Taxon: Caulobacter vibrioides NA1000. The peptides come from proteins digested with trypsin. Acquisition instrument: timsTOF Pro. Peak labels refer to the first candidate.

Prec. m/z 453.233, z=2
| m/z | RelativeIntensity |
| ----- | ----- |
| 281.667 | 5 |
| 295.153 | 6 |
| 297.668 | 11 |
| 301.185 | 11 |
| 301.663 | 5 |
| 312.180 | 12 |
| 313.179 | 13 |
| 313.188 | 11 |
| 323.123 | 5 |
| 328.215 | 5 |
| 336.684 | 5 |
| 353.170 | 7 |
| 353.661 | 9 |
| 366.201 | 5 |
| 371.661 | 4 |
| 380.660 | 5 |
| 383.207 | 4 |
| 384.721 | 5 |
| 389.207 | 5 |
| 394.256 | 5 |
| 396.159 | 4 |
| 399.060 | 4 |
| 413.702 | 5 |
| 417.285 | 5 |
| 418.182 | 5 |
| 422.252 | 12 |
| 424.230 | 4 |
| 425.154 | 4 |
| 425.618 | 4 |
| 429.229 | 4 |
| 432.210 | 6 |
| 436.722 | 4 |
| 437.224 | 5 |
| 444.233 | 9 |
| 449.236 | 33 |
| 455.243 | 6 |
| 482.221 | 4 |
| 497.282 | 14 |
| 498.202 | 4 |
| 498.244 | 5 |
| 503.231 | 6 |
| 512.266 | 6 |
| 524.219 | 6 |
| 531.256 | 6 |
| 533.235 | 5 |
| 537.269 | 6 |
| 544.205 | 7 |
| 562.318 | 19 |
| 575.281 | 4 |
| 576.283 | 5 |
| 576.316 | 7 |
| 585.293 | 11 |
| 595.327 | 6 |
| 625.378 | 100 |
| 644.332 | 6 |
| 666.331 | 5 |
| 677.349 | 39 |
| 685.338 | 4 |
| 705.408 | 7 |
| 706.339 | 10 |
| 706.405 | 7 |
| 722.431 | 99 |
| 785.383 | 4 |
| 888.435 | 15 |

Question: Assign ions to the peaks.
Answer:
281.667: y4^2+
295.153: y2-NH3
312.180: y2
432.210: y3-NH3
444.233: precursor-H2O^2+
449.236: y3
562.318: y4
576.283: b5-H2O
677.349: y5

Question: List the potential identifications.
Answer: EVDLHHR - 99%

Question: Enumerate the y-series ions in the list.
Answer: y2, y3, y4 and y5.

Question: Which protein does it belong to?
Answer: Phospholipase D (CCNA_00556, A0A0H3C739), residues 333 to 339.

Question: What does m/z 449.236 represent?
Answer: The annotation at m/z 449.236 is y3, which stands for the last 3 residues (HHR), charge 1+.